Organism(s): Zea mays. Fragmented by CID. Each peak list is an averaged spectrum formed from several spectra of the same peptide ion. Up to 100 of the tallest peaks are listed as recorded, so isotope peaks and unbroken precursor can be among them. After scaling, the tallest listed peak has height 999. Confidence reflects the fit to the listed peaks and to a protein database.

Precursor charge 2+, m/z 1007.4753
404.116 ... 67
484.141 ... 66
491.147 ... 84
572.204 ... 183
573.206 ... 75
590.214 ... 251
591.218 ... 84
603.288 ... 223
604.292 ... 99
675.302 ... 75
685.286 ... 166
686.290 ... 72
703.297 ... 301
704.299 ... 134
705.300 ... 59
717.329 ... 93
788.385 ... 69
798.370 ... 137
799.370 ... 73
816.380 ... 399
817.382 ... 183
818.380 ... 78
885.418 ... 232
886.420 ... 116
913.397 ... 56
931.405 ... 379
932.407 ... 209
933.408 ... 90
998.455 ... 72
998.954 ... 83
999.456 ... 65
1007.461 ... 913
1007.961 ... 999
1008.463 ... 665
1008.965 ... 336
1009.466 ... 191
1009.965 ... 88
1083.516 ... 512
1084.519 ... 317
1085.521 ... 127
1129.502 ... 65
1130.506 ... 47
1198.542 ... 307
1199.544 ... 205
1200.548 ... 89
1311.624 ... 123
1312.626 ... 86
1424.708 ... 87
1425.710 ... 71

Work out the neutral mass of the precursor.
It is 2012.936 Da, since (m/z − 1.00728) × 2 gives that value.

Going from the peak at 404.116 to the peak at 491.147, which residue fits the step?
Difference 87.031, in line with serine (S) (residue mass 87.032).

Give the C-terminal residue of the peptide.
Lysine, written K.

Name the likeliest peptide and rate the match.
GC[+57.0215]DASVLLDPTPANPETEK
Estimated confidence: almost certain

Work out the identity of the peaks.
603.288 is y5 | 717.329 is y6 | 885.418 is y8 | 1083.516 is y10 | 1198.542 is y11 | 1311.624 is y12 | 1424.708 is y13 | 404.116 is b4 | 491.147 is b5 | 590.214 is b6 | 703.297 is b7 | 816.380 is b8 | 931.405 is b9 | 1129.502 is b11 | 572.204 is b6-H2O | 685.286 is b7-H2O | 798.370 is b8-H2O | 913.397 is b9-H2O | 675.302 is a7 | 788.385 is a8 | 998.455 is p-H2O^2 | 1007.461 is p^2 | 573.206 is b6-H2O isotope | 591.218 is b6 isotope | 604.292 is y5 isotope | 686.290 is b7-H2O isotope | 704.299 is b7 isotope | 705.300 is b7 2nd isotope | 799.370 is b8-H2O isotope | 817.382 is b8 isotope | 818.380 is b8 2nd isotope | 886.420 is y8 isotope | 932.407 is b9 isotope | 933.408 is b9 2nd isotope | 998.954 is p-H2O^2 isotope | 999.456 is p-H2O^2 2nd isotope | 1007.961 is p^2 isotope | 1008.463 is p^2 2nd isotope | 1008.965 is p^2 3rd isotope | 1084.519 is y10 isotope | 1085.521 is y10 2nd isotope | 1130.506 is b11 isotope | 1199.544 is y11 isotope | 1200.548 is y11 2nd isotope | 1312.626 is y12 isotope | 1425.710 is y13 isotope

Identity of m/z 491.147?
The peak at m/z 491.147 is b5: the first 5 residues (GCDAS), charge 1+.

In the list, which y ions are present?
y5, y6, y8, y10, y11, y12 and y13.

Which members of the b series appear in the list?
b4, b5, b6, b7, b8, b9 and b11.